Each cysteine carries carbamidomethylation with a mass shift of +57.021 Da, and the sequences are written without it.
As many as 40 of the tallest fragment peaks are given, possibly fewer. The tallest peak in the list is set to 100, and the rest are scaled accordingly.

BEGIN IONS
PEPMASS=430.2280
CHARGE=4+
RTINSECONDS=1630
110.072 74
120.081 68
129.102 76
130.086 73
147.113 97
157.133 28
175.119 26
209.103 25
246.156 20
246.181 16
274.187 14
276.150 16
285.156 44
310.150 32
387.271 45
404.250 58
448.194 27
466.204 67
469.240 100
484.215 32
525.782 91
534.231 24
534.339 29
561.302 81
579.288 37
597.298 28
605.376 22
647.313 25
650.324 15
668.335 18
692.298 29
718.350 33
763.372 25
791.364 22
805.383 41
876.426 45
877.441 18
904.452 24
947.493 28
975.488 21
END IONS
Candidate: TAHSSLALFRDDTGVK
Match probability: 0.99
Formula: C74H120N22O25 | Calculated monoisotopic mass: 1716.8795 Da | Precursor mass error: +2.0 ppm | Explained intensity: 64% | Bonds covered: 8 of 15 | Precursor neutral mass: 1716.883 Da | Order taken from the database: T1-H3, F9-D12, T13-G14
Marked peaks:
m/z 110.072: immonium H
m/z 120.081: immonium F
m/z 129.102: y1-H2O
m/z 130.086: y1-NH3
m/z 147.113: y1
m/z 209.103: int(AH)
m/z 246.181: y2
m/z 310.150: b3
m/z 404.250: y4
m/z 466.204: b5-H2O
m/z 469.240: y8^2+
m/z 484.215: b5
m/z 525.782: y9^2+
m/z 534.231: int(FRDD)
m/z 561.302: y10^2+
m/z 579.288: b6-H2O
m/z 597.298: b6
m/z 650.324: b7-H2O
m/z 668.335: b7

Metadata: The sample was prepared from Homo sapiens. Conditions of this sample: material: right atrium biopsy; clinical group: mitral valve regurgitation; fraction: 6. Protein cleavage by trypsin. The peptide ions were fragmented by HCD; the mass spectrometer was Q Exactive.